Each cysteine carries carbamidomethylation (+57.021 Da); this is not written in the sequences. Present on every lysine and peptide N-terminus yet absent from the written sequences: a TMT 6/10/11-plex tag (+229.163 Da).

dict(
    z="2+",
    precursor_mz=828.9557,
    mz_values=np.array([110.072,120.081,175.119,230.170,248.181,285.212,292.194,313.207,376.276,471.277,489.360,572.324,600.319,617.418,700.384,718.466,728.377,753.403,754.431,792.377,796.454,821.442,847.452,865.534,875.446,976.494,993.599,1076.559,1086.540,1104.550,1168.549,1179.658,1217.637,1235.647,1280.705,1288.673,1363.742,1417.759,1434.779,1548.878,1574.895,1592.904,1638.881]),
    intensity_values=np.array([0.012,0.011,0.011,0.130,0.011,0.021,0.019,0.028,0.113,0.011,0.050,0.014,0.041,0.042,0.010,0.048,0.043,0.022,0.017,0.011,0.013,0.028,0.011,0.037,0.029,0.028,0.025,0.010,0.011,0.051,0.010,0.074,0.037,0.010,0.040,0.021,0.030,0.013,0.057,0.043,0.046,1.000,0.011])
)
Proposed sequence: M[Oxidation]TGEQFTQIK (prob. 99%)
Modified residues: oxidation on M1
Calculated monoisotopic mass: 1655.8958 Da
Cleavages seen: 8 of 9
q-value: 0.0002
Observed mass: 1655.897 Da
Stretches of unproven order: G3-E4
Peaks accounted for: imm. F 120.081; cleaved tag 230.170; y(1)+ 376.276; b(3)-CH4SO+ 471.277; y(2)+ 489.360; b(4)-CH4SO+ 600.319; y(3)+ 617.418; y(4)+ 718.466; b(5)-CH4SO+ 728.377; b(5)+ 792.377; y(5)+ 865.534; b(6)-CH4SO+ 875.446; b(7)-CH4SO+ 976.494; y(6)+ 993.599; b(8)-CH4SO+ 1104.550; b(8)+ 1168.549; y(8)+ 1179.658; b(9)-CH4SO+ 1217.637; y(9)+ 1280.705

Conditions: Derived from Staphylococcus aureus. The sample: tmt mix: ticagrelor doses and temperatures (2D thermal proteome profiling). Cleaved with trypsin. Which instrument? Q Exactive.